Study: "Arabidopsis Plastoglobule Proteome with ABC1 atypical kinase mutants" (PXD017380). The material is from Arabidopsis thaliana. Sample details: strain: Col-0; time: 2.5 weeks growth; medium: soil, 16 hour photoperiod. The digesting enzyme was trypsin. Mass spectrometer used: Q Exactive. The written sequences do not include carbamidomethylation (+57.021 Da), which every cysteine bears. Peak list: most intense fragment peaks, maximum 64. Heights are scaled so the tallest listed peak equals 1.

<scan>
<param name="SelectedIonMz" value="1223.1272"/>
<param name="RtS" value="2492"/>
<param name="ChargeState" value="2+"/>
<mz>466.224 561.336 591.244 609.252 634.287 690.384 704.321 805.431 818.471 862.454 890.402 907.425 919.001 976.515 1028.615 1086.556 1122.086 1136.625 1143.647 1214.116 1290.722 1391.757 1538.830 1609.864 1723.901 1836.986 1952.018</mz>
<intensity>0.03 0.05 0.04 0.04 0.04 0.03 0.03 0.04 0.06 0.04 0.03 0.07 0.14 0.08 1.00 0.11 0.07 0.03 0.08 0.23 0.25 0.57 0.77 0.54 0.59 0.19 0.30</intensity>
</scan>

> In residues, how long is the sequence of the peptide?
It has 22 residues.

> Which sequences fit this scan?
TTAGYDLNAFTFDPIKESIVSR
How sure: high

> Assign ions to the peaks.
- y9, 1028.615
- y13, 1538.830
- y15, 1723.901
- y12, 1391.757
- y14, 1609.864
- y17, 1952.018
- y11, 1290.722
- precursor-H2O^2, 1214.116
- y16, 1836.986
- y16^2, 919.001
- y19^2, 1086.556
- y10, 1143.647
- y17^2, 976.515
- b9, 907.425
- y20^2, 1122.086
- y7, 818.471
- y5, 561.336
- b6, 609.252
- y14^2, 805.431
- y15^2, 862.454
- b6-H2O, 591.244
- y6, 690.384
- b7-H2O, 704.321
- b9-NH3, 890.402

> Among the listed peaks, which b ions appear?
b6 and b9.